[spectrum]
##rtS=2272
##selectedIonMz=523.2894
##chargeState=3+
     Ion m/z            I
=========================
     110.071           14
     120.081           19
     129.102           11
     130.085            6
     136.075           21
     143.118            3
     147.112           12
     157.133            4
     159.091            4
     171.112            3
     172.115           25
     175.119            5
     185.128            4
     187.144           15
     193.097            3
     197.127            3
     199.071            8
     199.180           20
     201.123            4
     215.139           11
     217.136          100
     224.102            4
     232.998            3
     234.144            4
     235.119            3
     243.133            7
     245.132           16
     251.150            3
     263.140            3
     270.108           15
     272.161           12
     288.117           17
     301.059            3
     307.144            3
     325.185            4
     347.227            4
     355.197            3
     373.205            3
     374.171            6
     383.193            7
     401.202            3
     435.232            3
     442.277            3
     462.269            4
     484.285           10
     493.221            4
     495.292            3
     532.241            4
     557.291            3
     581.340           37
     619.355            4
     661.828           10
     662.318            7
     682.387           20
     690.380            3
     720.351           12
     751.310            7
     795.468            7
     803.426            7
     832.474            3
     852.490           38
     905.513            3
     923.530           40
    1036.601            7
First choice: MIESAIAGLTPHLSK (high)
Precursor mass error: +1.5 ppm | Explained intensity: 69% | Bonds covered: 12 of 14 | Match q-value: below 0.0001 | Protein: Ubiquitin carboxyl-terminal hydrolase (NEZAVI_LOCUS6695, A0A9P0H709) | Protein positions: 1-15 | Measured neutral mass: 1566.846 Da | Order taken from the database: M1-I2, S4-A5
Peaks accounted for:
147.112,y1
234.144,y2
347.227,y3
484.285,y4
581.340,y5
682.387,y6
795.468,y7
852.490,y8
923.530,y9
462.269,y9++
1036.601,y10
245.132,b2
374.171,b3
532.241,b5
129.102,y1-H2O
130.085,y1-NH3
905.513,y9-H2O
217.136,a2
143.118,GL-CO internal
157.133,AI-CO internal
171.112,GL internal
185.128,AI internal
187.144,LT-CO internal
197.127,LT-H2O internal
201.123,LS internal
215.139,LT internal
235.119,PH internal
243.133,IE internal
251.150,HL internal
270.108,ESA-H2O internal
272.161,SAI internal
288.117,ESA internal
401.202,IESA internal
435.232,PHLS internal
110.071,imm H

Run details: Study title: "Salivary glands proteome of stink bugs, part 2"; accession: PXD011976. Sample: Nezara viridula. Salivary glands from four mature females dissected, crushed and sonicated in extraction buffer; reduced, alkylated, cleaned up with a 2D Clean-Up Kit, digested in solution with trypsin; LC-MS/MS on Q Exactive Plus, positive ion mode. Sample details: material: salivary glands; sex and stage: mature female; extract: soluble protein extract, trypsin digest. Protease used: trypsin. The instrument used was Q Exactive Plus.